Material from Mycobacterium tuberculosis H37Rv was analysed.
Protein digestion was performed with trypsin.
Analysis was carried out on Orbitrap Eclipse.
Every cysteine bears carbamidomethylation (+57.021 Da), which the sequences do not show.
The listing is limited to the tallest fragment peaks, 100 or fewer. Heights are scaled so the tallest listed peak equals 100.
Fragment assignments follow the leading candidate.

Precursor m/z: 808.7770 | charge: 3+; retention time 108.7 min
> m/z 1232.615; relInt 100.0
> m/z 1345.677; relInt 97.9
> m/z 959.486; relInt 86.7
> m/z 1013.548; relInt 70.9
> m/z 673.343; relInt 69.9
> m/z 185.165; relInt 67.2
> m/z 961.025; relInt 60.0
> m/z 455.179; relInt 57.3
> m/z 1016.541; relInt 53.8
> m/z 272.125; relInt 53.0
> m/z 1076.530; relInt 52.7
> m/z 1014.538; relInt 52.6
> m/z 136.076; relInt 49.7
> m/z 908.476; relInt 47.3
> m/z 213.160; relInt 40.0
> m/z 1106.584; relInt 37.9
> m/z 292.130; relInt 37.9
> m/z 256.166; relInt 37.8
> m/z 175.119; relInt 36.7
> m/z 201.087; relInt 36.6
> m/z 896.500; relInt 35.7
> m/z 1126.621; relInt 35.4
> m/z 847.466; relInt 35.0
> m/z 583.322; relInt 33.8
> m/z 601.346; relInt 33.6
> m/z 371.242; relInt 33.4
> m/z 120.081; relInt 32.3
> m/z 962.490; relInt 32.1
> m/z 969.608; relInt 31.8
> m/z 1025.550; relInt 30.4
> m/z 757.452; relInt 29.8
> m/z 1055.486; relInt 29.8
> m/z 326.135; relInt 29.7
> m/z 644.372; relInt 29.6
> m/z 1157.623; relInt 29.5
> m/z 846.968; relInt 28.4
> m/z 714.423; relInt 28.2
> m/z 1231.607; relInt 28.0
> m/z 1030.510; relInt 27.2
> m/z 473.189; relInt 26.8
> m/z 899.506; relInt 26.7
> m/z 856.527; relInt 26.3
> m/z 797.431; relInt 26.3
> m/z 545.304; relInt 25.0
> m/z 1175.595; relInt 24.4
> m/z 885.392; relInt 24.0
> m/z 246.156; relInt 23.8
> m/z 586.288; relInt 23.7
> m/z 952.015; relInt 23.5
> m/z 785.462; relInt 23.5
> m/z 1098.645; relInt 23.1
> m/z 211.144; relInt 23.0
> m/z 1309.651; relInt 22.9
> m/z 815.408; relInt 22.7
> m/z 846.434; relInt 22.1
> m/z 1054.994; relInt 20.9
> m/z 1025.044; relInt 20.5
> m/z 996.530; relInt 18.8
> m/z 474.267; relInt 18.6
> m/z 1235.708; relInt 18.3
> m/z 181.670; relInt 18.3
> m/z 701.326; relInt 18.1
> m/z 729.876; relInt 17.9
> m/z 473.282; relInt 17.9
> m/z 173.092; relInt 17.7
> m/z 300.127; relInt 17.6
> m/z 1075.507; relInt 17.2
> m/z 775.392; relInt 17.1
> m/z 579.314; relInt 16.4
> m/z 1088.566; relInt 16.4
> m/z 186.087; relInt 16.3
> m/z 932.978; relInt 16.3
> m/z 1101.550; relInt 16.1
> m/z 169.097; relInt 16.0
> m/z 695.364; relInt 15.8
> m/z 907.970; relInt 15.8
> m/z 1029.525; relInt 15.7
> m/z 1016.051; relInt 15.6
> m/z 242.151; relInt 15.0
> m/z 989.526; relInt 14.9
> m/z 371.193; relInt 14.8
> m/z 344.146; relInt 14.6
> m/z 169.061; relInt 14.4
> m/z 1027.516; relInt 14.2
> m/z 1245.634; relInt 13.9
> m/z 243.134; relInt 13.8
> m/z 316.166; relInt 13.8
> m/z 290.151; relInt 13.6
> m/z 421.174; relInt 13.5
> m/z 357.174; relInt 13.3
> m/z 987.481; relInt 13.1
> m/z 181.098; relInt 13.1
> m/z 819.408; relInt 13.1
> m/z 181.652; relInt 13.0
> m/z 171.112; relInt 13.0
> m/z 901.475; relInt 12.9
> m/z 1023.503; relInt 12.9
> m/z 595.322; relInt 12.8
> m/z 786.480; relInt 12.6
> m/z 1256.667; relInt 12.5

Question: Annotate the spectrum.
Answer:
y1 +R: 175.119
y4 +GIE: 474.267
y5 +A: 545.304
y6 +V: 644.372
y7 +I: 757.452
y8 +V: 856.527
y9 +L: 969.608
y10 +E: 1098.645
y11 +H: 1235.708
y14²⁺ +EQT: 797.431
y15²⁺ +V: 846.968
y16²⁺ +V: 896.500
y17²⁺ +E: 961.025
y18²⁺ +Q: 1025.044
y19²⁺ +Y: 1106.584
b2 +VL: 213.160
b9: 1088.566
y17-H2O²⁺: 952.015
y18-H2O²⁺: 1016.051
y18-NH3²⁺: 1016.541
b11-NH3: 1309.651
a2: 185.165
int AGI: 242.151
int QEV: 357.174
int AGIE: 371.193
int YQE: 421.174
imm. Y: 136.076
y15²⁺ isotope: 847.466
y18²⁺ isotope: 1025.550

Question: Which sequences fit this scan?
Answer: VLYQEVVEQTHELVIVAGIER (99%)
Likely interfering peptide: AALLEQQLTLPFAAPHSMFNVK (3+), giving b3 256.166, y9 1030.510, y10 1101.550, y12 1345.677